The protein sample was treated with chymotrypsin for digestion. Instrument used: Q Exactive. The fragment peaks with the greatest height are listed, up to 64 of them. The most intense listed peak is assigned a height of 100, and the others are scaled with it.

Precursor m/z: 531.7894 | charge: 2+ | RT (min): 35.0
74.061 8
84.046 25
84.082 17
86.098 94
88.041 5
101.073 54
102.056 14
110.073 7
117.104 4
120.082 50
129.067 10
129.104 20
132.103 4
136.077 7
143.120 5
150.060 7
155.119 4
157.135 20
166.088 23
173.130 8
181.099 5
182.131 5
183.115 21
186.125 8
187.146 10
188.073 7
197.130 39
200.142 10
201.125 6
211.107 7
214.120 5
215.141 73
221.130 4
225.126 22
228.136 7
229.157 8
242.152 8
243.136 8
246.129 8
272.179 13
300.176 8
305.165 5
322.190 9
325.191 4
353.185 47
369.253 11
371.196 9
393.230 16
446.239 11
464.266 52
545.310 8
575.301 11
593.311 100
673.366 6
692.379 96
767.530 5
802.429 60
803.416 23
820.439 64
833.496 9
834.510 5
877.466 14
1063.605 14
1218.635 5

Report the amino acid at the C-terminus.
Phenylalanine [F].

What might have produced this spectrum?
EIQVEAARF
Probability: 99%
Not ruled out: none

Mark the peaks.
[(84.05, "imm E-H2O"), (86.10, "imm L/I"), (101.07, "imm Q"), (102.06, "a1"), (120.08, "imm F"), (166.09, "y1"), (200.14, "int. QV-CO"), (215.14, "a2"), (225.13, "b2-H2O"), (228.14, "int. QV"), (242.15, "int. IQ"), (243.14, "b2"), (305.17, "y2-NH3"), (322.19, "y2"), (353.19, "b3-H2O"), (371.20, "b3"), (393.23, "y3"), (464.27, "y4"), (575.30, "y5-H2O"), (593.31, "y5"), (692.38, "y6"), (802.43, "y7-H2O"), (803.42, "y7-NH3"), (820.44, "y7")]

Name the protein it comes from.
AP2 domain class transcription factor (AP2D6, D5L0Z0), residues 108 to 116 (shared; other genes: 3).

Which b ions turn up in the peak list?
b2 and b3.